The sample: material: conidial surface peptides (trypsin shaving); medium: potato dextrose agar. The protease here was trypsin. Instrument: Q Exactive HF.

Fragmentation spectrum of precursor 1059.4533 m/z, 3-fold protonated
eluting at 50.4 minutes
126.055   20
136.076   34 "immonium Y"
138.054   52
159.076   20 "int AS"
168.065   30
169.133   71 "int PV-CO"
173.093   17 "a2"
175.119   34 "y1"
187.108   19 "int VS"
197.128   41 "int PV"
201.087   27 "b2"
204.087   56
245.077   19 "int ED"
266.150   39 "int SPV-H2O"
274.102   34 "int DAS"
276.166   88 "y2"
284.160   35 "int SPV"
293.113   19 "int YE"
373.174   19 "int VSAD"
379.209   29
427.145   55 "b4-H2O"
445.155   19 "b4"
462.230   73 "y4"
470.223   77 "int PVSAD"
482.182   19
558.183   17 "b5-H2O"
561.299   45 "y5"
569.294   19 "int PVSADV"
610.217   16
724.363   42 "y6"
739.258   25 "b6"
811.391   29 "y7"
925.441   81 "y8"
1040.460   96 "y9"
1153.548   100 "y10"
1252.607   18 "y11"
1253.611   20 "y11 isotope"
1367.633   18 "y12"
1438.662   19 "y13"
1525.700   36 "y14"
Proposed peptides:
- EAEDMYEAENDASPVSADVIDNSYVGETR | secure
Formula: C131H198N34O56S | Matched intensity: 85% | Backbone bonds with an ion: 16 of 28 | Source protein: Histone chaperone domain-containing protein (AFUA_2G14330, Q4X087) | Measured neutral mass: 3175.338 Da | Order not fixed by the main ion series: E1-A2, E3-D4, M5-Y6, E7-V15, G26-E27